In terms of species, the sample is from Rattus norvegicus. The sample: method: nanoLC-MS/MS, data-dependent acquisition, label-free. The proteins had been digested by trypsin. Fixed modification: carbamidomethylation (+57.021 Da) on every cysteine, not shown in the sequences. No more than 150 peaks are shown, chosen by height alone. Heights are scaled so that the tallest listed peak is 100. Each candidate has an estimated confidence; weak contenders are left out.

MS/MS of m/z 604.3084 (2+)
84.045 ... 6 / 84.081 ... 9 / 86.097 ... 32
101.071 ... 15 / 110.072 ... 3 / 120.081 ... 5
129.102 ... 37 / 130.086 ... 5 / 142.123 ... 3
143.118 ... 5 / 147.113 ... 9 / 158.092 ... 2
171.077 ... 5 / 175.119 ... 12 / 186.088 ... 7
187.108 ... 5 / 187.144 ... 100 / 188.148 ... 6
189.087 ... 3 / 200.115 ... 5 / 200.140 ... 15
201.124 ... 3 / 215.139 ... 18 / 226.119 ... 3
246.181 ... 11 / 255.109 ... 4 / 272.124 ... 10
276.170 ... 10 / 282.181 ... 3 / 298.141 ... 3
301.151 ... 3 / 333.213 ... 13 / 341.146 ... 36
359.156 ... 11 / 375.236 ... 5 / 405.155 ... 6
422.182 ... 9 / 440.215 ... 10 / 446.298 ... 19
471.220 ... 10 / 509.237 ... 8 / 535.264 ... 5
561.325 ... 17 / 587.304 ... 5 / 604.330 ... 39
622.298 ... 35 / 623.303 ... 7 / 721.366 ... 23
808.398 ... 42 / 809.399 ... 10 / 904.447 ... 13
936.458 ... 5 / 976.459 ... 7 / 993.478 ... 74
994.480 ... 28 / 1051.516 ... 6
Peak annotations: 175.119 = y1, 422.182 = y3, 535.264 = y4, 622.298 = y5, 721.366 = y6, 808.398 = y7, 936.458 = y8, 993.478 = y9, 215.139 = b2, 158.092 = y1-NH3, 405.155 = y3-NH3, 976.459 = y9-NH3, 187.144 = a2, 186.088 = int GQ, 187.108 = int SV, 201.124 = int SI, 84.045 = imm. Q-NH3, 86.097 = imm. L/I, 101.071 = imm. Q, 188.148 = a2 13C, 623.303 = y5 13C, 809.399 = y7 13C, 994.480 = y9 13C
Top hit: TIGQSVSISCR
Reliability: 99%
Elemental formula: C48H86N16O18S
Theoretical neutral mass: 1206.6027 Da
Backbone bonds with an ion: 8 of 10
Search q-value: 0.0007
Measured neutral mass: 1206.602 Da
Peptide ends: one end was not made by the enzyme